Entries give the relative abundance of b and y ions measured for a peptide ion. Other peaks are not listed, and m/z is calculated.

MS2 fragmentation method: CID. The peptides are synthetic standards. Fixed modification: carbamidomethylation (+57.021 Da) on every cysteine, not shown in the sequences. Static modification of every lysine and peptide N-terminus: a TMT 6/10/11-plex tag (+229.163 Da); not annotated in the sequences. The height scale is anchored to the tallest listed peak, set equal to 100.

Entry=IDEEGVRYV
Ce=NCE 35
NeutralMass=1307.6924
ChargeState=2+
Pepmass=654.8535
> 268.663 2 <y4++>
> 281.150 4 <y2>
> 343.254 13 <b1>
> 361.695 1 <y6++>
> 437.251 5 <y3>
> 458.281 92 <b2>
> 483.730 1 <y8++>
> 514.782 100 <b7++>
> 536.319 6 <y4>
> 587.324 46 <b3>
> 593.341 60 <y5>
> 596.314 46 <b8++>
> 716.366 52 <b4>
> 722.383 33 <y6>
> 773.388 28 <b5>
> 851.426 84 <y7>
> 872.456 23 <b6>
> 966.453 28 <y8>

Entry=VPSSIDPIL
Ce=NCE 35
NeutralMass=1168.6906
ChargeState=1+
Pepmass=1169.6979
> 329.239 2 <b1>
> 600.355 3 <b4>
> 713.440 6 <b5>
> 828.466 100 <b6>
> 841.467 19 <y8>
> 925.519 2 <b7>
> 1038.603 12 <b8>

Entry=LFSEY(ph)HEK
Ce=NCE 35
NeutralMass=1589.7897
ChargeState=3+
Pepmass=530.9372
> 188.642 1 <y1++>
> 321.692 34 <y3++>
> 343.254 7 <b1>
> 376.276 66 <y1>
> 443.207 100 <y4++>
> 490.323 19 <b2>
> 505.318 93 <y2>
> 507.728 5 <y5++>
> 543.747 30 <b6++>
> 551.244 9 <y6++>
> 577.355 7 <b3>
> 608.268 30 <b7++>
> 624.779 8 <y7++>
> 642.377 15 <y3>
> 706.397 71 <b4>
> 885.407 4 <y4>
> 949.427 32 <b5>

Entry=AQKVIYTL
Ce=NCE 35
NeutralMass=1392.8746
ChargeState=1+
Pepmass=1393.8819
> 429.266 2 <b2>
> 786.524 52 <b3>
> 885.592 86 <b4>
> 965.623 7 <y6>
> 998.676 100 <b5>
> 1093.682 12 <y7>
> 1161.740 92 <b6>
> 1262.787 57 <b7>

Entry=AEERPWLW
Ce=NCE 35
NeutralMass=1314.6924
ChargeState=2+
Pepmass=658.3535
> 205.097 4 <y1>
> 301.207 17 <b1>
> 318.181 9 <y2>
> 358.200 13 <b4++>
> 406.727 3 <b5++>
> 430.250 59 <b2>
> 499.766 40 <b6++>
> 504.261 2 <y3>
> 556.309 100 <b7++>
> 559.292 35 <b3>
> 601.313 25 <y4>
> 715.394 34 <b4>
> 757.414 27 <y5>
> 812.446 2 <b5>
> 886.457 64 <y6>
> 998.526 6 <b6>
> 1015.500 19 <y7>
> 1111.610 8 <b7>

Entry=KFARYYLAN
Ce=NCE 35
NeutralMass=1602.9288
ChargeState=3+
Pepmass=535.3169
> 204.098 4 <y2>
> 294.218 10 <b1++>
> 367.752 3 <b2++>
> 403.270 2 <b3++>
> 435.727 3 <y7++>
> 480.245 3 <y4>
> 481.321 3 <b4++>
> 509.261 3 <y8++>
> 562.853 3 <b5++>
> 587.428 7 <b1>
> 643.309 2 <y5>
> 644.384 27 <b6++>
> 700.926 70 <b7++>
> 736.445 100 <b8++>
> 870.447 2 <y7>
> 1017.515 2 <y8>

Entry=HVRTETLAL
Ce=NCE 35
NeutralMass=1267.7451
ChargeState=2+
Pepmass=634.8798
> 203.139 2 <y2>
> 362.227 3 <b4++>
> 367.229 9 <b1>
> 426.748 16 <b5++>
> 451.769 2 <y8++>
> 466.298 7 <b2>
> 477.272 16 <b6++>
> 533.814 92 <b7++>
> 546.313 1 <y5>
> 569.333 100 <b8++>
> 622.399 3 <b3>
> 803.462 7 <y7>
> 852.489 4 <b5>
> 902.531 13 <y8>
> 953.537 4 <b6>
> 1066.621 8 <b7>
> 1137.658 3 <b8>